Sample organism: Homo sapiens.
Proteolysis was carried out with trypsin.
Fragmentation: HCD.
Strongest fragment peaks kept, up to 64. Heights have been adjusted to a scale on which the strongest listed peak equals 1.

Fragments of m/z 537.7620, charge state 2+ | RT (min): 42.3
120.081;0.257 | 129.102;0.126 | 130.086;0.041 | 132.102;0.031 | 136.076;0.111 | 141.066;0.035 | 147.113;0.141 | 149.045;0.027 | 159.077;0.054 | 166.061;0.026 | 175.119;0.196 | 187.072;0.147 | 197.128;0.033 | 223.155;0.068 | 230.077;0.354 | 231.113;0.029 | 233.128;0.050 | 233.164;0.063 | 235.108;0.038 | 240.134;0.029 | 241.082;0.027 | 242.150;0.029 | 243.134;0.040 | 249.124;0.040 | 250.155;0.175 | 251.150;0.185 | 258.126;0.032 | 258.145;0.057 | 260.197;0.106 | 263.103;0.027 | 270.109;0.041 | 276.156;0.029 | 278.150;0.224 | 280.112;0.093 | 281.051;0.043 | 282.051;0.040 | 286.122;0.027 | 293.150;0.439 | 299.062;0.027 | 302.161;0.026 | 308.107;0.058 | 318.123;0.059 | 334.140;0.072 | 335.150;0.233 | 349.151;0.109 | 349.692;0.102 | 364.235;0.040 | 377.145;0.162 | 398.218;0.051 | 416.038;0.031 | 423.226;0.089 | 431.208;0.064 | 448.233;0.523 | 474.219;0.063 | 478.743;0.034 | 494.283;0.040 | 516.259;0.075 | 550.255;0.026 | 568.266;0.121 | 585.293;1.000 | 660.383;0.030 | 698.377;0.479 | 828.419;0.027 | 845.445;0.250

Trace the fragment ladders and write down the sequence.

A neutral mass of 1073.509 Da follows from the precursor at m/z 537.7620 with charge 2+.

Start at 19.018 (water plus a proton) and follow the y series from the C-terminus:
y1 175.119: +156.101 = R
y2 335.150: +160.031 = C(+57.02)
y3 448.233: +113.083 = L/I
y4 585.293: +137.060 = H
y5 698.377: +113.084 = L/I
y6 845.445: +147.068 = F
What is left from the last y ion to MH+: 229.07 = a gap that may be D + N (this step gives no order)

b series, N-terminal end first, starting from the mass of a proton (1.007):
b2 230.077: +229.070 = a gap that may be D + N (this step gives no order)
b3 377.145: +147.068 = F

Putting the steps together: <229.070>FLHLC(+57.02)R. This is not a full sequence. L = Leu or Ile.

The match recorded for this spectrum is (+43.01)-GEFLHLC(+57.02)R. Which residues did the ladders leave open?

The gap of 229.070 is (+43.01)-GE, calculated 229.070.
Peptide mass: 1073.508 Da (calculated).

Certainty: 99%
Fragment ions:
F immonium: 120.081
y1: 175.119
internal-LH-CO: 223.155
b2: 230.077
internal-LH: 251.150
y4^2: 293.150
y2-NH3: 318.123
y2: 335.150
a3: 349.151
y5^2: 349.692
internal-LHL: 364.235
b3: 377.145
internal-FLH: 398.218
y6^2: 423.226
y3-NH3: 431.208
y3: 448.233
y7-H2O^2: 478.743
y4-NH3: 568.266
y4: 585.293
y5: 698.377
y6-NH3: 828.419
y6: 845.445